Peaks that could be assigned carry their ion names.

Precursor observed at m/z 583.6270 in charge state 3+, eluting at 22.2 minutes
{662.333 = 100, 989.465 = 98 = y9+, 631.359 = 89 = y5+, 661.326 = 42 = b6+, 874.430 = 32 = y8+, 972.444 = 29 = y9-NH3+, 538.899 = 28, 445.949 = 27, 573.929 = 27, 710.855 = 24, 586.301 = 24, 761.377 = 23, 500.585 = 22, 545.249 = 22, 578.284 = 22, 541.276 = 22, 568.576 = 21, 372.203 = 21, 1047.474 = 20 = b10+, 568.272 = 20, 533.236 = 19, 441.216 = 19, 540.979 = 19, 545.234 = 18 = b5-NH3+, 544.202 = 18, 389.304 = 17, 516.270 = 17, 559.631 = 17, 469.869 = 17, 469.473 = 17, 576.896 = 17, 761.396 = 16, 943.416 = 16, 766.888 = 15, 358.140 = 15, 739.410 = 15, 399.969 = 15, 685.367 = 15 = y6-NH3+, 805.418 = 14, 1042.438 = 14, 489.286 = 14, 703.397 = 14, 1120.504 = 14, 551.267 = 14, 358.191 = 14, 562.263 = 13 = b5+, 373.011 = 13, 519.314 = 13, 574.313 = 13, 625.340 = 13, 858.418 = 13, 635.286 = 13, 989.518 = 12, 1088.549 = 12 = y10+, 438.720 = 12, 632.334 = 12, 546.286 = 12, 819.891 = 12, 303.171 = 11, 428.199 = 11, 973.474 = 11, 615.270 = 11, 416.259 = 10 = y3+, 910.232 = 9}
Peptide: DKFGNVVDGDANTIQR
Posterior probability: 90%
Chemical formula: C73H117N23O27
Calculated monoisotopic mass: 1747.8489 Da
Explained intensity: 28%
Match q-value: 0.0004
Organism: Chlamydomonas reinhardtii
Precursor neutral mass: 1747.859 Da
Residues whose order the peaks leave open: D1-N5, G9-D10, N12-T13, I14-R16

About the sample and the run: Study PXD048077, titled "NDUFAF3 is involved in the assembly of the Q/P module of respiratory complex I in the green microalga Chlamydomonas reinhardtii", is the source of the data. The specimen is from Chlamydomonas reinhardtii. Digestion protease: trypsin. Note that the instrument was Q Exactive.